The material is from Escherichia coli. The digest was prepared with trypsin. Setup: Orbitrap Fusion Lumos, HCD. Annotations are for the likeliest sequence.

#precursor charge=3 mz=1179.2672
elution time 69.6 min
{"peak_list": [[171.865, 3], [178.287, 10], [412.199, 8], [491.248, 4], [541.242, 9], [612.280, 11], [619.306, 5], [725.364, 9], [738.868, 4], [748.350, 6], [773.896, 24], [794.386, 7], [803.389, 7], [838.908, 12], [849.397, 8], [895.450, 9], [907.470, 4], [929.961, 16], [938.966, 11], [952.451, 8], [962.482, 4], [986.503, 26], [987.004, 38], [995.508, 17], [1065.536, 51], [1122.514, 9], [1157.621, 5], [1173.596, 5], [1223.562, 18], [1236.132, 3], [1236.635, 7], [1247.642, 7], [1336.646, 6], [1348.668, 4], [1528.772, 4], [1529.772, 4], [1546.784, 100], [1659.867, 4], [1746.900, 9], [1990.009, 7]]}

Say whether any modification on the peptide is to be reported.
Yes; carbamidomethylation on C23.

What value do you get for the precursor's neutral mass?
Neutral mass: 3534.780 Da; formula: (m/z − 1.00728) × 3.

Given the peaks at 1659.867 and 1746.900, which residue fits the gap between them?
Spacing 87.033 -> serine (S), residue mass 87.032.

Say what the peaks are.
491.248 → y4
619.306 → y5 +Q
748.350 → y6 +E
849.397 → y7 +T
962.482 → y8 +L
1122.514 → y9 +C[Carbamidomethyl]
1223.562 → y10 +T
612.280 → y10²⁺
1336.646 → y11 +L
725.364 → y12²⁺ +L
1546.784 → y13 +P
773.896 → y13²⁺
1659.867 → y14 +I
1746.900 → y15 +S
1236.132 → y21²⁺
952.451 → b9
1065.536 → b10 +L
1348.668 → b12 +PW
738.868 → b13²⁺ +Q
803.389 → b14²⁺ +E
838.908 → b15²⁺ +A
895.450 → b16²⁺ +L
938.966 → b17²⁺ +S
1990.009 → b18 +I
995.508 → b18²⁺
1528.772 → y13-H2O
794.386 → b14-H2O²⁺
929.961 → b17-H2O²⁺
986.503 → b18-H2O²⁺
987.004 → b18-NH3²⁺
1173.596 → prec-NH3³⁺
412.199 → internal PWQ
541.242 → internal PWQE
1236.635 → y21²⁺+i
1529.772 → y13-H2O+i

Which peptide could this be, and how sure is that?
VQESAHQTALPWQEALSIPLLTC[Carbamidomethyl]LTEQEQSK, confident

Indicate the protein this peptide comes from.
Mlc titration factor A (mtfA, Q8X8V8), residues 8 to 38.

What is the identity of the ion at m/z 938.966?
Peak at m/z 938.966, assigned b17²⁺: the first 17 residues (VQESAHQTALPWQEALS), charge 2+.

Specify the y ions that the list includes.
y4, y5, y6, y7, y8, y9, y10, y11, y12, y13, y14, y15 and y21.